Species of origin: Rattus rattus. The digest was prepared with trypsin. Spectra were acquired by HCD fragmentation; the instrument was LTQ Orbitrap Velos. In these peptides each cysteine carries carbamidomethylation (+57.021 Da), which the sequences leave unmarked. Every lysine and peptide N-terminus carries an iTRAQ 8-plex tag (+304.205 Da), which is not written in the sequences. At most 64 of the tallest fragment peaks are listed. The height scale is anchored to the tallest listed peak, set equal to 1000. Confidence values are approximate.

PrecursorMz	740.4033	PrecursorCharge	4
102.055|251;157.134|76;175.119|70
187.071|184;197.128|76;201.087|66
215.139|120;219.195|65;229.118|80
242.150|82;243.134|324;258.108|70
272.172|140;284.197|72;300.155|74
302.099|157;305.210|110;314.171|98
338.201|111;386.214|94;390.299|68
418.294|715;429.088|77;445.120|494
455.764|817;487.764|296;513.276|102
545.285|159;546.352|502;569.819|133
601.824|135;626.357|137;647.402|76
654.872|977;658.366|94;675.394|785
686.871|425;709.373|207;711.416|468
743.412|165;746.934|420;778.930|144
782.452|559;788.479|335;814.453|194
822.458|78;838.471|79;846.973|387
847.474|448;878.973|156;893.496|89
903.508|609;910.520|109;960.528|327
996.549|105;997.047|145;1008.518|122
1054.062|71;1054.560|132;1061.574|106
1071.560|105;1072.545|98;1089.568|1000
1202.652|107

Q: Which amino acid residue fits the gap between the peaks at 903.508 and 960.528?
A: A difference of 57.020 is observed; it matches glycine (G), residue mass 57.021.

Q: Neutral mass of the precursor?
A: 2957.584 Da [(m/z − 1.00728) × 4].

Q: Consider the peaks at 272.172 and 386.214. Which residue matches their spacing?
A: It works out to 114.042, which fits asparagine (N) (residue mass 114.043).

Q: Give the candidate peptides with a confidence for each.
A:
#1 LQELDGELEAALGLLDAIM(ox)TRNPR [very high, 99%]

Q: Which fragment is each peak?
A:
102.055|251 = imm(E);157.134|76 = ?;175.119|70 = y1
187.071|184 = internal GE;197.128|76 = ?;201.087|66 = internal EA
215.139|120 = internal EL-CO;219.195|65 = ?;229.118|80 = internal LD
242.150|82 = internal ALG;243.134|324 = internal EL;258.108|70 = internal QE
272.172|140 = y2;284.197|72 = internal LGL;300.155|74 = internal GEL
302.099|157 = internal DGE;305.210|110 = whole tag;314.171|98 = internal LEA
338.201|111 = ?;386.214|94 = y3;390.299|68 = a1
418.294|715 = b1;429.088|77 = ?;445.120|494 = ?
455.764|817 = y8-CH4SO++;487.764|296 = y8++;513.276|102 = y9-CH4SO++
545.285|159 = y9++;546.352|502 = b2;569.819|133 = y10-CH4SO++
601.824|135 = y10++;626.357|137 = y11-CH4SO++;647.402|76 = a3
654.872|977 = y12-CH4SO++;658.366|94 = y11++;675.394|785 = b3
686.871|425 = y12++;709.373|207 = ?;711.416|468 = y13-CH4SO++
743.412|165 = y13++;746.934|420 = y14-CH4SO++;778.930|144 = y14++
782.452|559 = y15-CH4SO++;788.479|335 = b4;814.453|194 = y15++
822.458|78 = ?;838.471|79 = ?;846.973|387 = y16-CH4SO++
847.474|448 = y16-CH4SO++ M+1;878.973|156 = y16++;893.496|89 = ?
903.508|609 = b5;910.520|109 = y8-CH4SO;960.528|327 = b6
996.549|105 = ?;997.047|145 = ?;1008.518|122 = ?
1054.062|71 = ?;1054.560|132 = ?;1061.574|106 = a7
1071.560|105 = b7-H2O;1072.545|98 = b7-NH3;1089.568|1000 = b7
1202.652|107 = b8

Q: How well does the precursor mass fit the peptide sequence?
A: We calculate m/z 740.4022, so the error is +1.4 ppm.

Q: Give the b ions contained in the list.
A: b1, b2, b3, b4, b5, b6, b7 and b8.

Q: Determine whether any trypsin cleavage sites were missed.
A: Yes; the enzyme missed 1, after R21.